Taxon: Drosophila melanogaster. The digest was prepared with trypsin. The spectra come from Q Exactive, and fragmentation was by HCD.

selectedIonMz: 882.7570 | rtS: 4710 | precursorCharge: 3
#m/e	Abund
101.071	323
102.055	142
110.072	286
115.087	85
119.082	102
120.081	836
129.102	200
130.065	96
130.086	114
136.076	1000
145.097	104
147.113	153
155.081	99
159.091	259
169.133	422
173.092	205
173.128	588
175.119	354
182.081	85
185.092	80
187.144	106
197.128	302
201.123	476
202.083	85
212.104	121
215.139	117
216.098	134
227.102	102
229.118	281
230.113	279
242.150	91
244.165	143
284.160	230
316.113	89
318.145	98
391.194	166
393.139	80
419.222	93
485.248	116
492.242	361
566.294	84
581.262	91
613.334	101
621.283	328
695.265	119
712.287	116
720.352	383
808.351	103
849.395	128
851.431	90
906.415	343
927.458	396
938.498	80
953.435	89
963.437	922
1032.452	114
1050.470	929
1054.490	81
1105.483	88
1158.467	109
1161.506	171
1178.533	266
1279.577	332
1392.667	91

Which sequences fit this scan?
ATYDNFLQTSLLTQSGGEVETSER
Certainty: confident, 99%

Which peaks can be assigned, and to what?
136.076 = immonium Y; 1050.470 = y10; 963.437 = y9; 120.081 = immonium F; 173.128 = internal-SL-CO; 201.123 = internal-SL; 720.352 = y6; 492.242 = y4; 175.119 = y1; 906.415 = y8; 1279.577 = y12; 621.283 = y5; 101.071 = immonium Q; 197.128 = internal-LT-H2O; 229.118 = internal-EV; 230.113 = internal-QT; 1178.533 = y11; 173.092 = b2; 1161.506 = y11-NH3; 391.194 = y3; 102.055 = immonium E; 216.098 = internal-QS; 849.395 = y7; 212.104 = internal-QT-H2O; 695.265 = b6-NH3; 215.139 = internal-LT; 712.287 = b6; 1032.452 = y10-H2O; 187.144 = internal-LT-CO; 145.097 = a2; 808.351 = b7-NH3; 155.081 = b2-H2O; 318.145 = b3-H2O; 242.150 = internal-LQ; 1392.667 = y13; 953.435 = b8; 202.083 = internal-SGG; 1054.490 = b9; 393.139 = internal-YDN

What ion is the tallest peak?
What appears at m/z 136.076 is immonium Y, namely the immonium ion of tyrosine.

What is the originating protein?
G patch domain-containing protein 4 (Dmel\CG15561, Q9V9Z8), residues 111 to 134.

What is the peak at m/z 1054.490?
m/z 1054.490 is assigned as b9, that is, the first 9 residues (ATYDNFLQT), charge 1+.